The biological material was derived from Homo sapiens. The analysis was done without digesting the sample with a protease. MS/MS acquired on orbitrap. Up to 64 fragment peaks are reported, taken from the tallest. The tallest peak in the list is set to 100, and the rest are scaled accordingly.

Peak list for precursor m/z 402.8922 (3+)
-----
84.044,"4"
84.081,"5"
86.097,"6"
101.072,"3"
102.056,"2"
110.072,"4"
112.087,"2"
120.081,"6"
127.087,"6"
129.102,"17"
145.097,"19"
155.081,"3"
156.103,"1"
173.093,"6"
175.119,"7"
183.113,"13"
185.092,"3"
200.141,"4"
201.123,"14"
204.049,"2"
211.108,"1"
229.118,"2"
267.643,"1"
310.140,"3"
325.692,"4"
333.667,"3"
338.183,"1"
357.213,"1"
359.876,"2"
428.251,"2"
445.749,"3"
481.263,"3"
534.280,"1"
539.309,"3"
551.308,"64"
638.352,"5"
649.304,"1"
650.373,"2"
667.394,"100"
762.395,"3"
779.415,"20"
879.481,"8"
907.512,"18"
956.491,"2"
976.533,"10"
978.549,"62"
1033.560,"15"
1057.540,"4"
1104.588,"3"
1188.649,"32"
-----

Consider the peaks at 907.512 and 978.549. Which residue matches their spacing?
Spacing 71.037 -> alanine (A), residue mass 71.037.

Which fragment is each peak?
175.119: y1
338.183: y2
551.308: y4
333.667: y5++
779.415: y6
907.512: y7
978.549: y8
539.309: y9++
359.876: y9+++
229.118: b2
428.251: b4
534.280: y4-NH3
267.643: y4-NH3++
649.304: y5-NH3
762.395: y6-NH3
445.749: y7-NH3++
481.263: y8-NH3++
211.108: b2-H2O
638.352: b6-H2O
102.056: a1
201.123: a2
200.141: internal AK
357.213: internal KLD
84.044: imm. E-H2O
84.081: imm. K-NH3
86.097: imm. L/I
112.087: imm. R-NH3

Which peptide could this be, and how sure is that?
  EVAKLDGRYR - 0.99